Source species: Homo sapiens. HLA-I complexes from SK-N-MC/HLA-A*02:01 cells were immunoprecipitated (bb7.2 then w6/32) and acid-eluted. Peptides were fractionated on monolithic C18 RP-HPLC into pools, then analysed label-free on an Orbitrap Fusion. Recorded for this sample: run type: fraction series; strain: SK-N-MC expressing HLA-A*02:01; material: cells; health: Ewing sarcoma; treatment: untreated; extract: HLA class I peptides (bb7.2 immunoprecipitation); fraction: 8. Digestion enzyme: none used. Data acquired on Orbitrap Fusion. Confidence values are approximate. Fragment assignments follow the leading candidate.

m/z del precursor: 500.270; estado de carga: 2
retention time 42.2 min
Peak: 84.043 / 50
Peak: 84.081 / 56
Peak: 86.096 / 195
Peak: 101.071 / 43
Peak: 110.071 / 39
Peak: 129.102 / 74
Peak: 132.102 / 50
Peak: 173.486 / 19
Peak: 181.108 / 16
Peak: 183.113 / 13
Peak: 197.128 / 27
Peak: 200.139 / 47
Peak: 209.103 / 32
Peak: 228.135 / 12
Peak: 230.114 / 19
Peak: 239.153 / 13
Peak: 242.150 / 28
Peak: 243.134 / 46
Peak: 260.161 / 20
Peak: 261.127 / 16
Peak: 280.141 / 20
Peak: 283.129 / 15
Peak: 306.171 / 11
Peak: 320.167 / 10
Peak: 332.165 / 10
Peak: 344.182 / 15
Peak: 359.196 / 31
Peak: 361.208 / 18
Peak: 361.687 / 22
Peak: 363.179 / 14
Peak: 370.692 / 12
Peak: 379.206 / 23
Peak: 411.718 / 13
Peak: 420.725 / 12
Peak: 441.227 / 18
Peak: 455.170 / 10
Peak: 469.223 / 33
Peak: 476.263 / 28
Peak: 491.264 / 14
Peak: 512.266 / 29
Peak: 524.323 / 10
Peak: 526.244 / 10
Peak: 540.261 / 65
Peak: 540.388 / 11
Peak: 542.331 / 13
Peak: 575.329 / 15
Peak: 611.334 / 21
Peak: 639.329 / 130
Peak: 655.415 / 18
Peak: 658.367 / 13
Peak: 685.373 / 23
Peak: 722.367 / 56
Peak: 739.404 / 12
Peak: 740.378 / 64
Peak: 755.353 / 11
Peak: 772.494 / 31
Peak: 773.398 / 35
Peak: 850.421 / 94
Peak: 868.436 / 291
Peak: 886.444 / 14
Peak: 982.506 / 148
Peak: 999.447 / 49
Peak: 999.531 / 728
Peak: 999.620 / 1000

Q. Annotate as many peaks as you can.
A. y(1) +L = 132.102, y(2) +Q = 260.161, y(3) +T = 361.208, y(7) = 739.404, y(8) +M(ox) = 886.444, b(2) +LM(ox) = 261.127, b(3) +A = 332.165, b(4) +H = 469.223, b(5) +A = 540.261, b(6) +V = 639.329, b(6)++ = 320.167, b(7) +T = 740.378, b(7)++ = 370.692, b(8) +Q = 868.436, y(2)-H2O = 242.150, y(2)-NH3 = 243.134, y(3)-NH3 = 344.182, b(2)-CH4SO = 197.128, b(5)-CH4SO = 476.263, b(6)-CH4SO = 575.329, b(7)-H2O = 722.367, b(7)-H2O++ = 361.687, b(8)-H2O = 850.421, a(4) = 441.227, a(5) = 512.266, a(6) = 611.334, precursor-H2O++ = 491.264, precursor = 999.531, int. AHA = 280.141, int. AHAV = 379.206, imm. Q-NH3 = 84.043, imm. L/I = 86.096, imm. Q = 101.071, imm. H = 110.071

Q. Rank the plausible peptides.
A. LM(ox)AHAVTQL
Confidence: 99%
Close rivals: none

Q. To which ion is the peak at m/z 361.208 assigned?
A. The peak at m/z 361.208 is y(3): the last 3 residues (TQL), charge 1+.

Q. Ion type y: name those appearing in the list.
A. y1, y2, y3, y7 and y8.

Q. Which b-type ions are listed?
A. b2, b3, b4, b5, b6, b7 and b8.

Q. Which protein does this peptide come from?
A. T-complex protein 1 subunit beta (CCT2, P78371), residues 416 to 424.